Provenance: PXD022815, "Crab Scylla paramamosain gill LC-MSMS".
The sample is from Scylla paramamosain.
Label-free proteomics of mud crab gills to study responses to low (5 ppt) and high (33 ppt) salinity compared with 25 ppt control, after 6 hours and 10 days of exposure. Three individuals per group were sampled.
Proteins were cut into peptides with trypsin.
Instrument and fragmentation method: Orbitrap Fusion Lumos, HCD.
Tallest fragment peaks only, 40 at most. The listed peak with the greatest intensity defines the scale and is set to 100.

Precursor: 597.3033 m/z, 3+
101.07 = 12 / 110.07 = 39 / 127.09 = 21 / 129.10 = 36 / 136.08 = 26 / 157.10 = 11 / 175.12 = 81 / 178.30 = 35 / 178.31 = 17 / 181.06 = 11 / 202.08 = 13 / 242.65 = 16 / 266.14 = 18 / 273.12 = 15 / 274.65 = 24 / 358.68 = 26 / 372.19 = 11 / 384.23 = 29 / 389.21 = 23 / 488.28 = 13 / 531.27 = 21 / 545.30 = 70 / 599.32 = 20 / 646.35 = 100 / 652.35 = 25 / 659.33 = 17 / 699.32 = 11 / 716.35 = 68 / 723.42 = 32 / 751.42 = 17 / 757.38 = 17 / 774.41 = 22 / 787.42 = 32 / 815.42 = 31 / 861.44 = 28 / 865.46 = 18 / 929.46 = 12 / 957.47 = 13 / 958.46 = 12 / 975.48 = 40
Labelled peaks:
101.07 → Q immonium
127.09 → b2-NH3²⁺
129.10 → int GV-CO
157.10 → int GV
175.12 → y1
202.08 → int NS
266.14 → b4²⁺
273.12 → y2-NH3
358.68 → b6²⁺
372.19 → y3-NH3
384.23 → b3
389.21 → y3
488.28 → y4
531.27 → b4
545.30 → y5
646.35 → y6
652.35 → b6-CH4SO
659.33 → b5
699.32 → b6-NH3
716.35 → b6
751.42 → b7-CH4SO
757.38 → y7-NH3
774.41 → y7
787.42 → a7
815.42 → b7
861.44 → y8
865.46 → b8-CH4SO
929.46 → b8
957.47 → y9-H2O
958.46 → y9-NH3
975.48 → y9
Best candidate: RINM[Oxidation]QGVNSQTGVVDR
Probability correct: 99%
Modifications: oxidation on M4
Chemical formula: C71H124N26O26S
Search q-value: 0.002
Organism: Scylla paramamosain
Observed mass: 1788.888 Da
Specificity: one end was not made by the enzyme
Order not fixed by the main ion series: R1-N3, V14-D15